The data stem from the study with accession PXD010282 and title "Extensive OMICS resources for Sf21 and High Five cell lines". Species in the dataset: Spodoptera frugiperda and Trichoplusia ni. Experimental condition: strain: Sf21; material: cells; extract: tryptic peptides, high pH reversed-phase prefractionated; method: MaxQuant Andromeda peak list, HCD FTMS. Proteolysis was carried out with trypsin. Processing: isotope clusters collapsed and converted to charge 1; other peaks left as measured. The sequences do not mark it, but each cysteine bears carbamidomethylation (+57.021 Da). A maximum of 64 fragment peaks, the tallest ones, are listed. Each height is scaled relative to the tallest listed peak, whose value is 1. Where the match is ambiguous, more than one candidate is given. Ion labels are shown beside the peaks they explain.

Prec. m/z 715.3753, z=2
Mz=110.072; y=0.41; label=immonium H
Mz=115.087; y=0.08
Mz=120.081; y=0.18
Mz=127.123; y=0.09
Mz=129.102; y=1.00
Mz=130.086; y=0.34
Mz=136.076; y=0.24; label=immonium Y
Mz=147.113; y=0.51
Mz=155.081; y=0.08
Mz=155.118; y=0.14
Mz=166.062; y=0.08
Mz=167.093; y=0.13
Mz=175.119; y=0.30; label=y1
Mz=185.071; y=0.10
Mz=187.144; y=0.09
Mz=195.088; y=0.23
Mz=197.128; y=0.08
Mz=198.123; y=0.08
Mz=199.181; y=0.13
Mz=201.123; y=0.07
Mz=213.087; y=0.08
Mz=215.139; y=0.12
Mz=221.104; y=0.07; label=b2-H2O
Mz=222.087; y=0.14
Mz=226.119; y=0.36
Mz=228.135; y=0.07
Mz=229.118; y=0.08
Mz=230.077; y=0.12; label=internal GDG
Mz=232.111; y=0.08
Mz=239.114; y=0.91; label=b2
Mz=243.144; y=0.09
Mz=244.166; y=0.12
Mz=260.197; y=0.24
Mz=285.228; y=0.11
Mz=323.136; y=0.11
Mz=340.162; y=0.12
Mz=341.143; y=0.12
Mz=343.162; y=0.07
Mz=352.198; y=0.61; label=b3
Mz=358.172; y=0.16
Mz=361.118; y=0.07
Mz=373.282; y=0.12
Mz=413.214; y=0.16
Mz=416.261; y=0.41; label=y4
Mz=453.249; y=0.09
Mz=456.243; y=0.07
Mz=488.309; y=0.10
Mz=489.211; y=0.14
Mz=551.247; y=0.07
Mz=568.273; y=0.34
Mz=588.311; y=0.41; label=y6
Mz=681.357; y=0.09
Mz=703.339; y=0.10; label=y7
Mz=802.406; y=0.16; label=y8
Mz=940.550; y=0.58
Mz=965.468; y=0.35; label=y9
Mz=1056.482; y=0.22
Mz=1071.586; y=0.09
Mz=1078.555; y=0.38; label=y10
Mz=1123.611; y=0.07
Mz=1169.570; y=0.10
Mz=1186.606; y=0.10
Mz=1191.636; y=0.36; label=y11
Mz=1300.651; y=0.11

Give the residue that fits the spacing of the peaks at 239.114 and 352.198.
The difference is 113.084, which corresponds to leucine or isoleucine (L/I), residue mass 113.084.

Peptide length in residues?
It contains 13 residues.

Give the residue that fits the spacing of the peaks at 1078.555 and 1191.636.
The gap comes to 113.081. The residue that fits is leucine or isoleucine (L/I), residue mass 113.084.

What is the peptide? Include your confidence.
#1 THLLYVDGDGALR 99%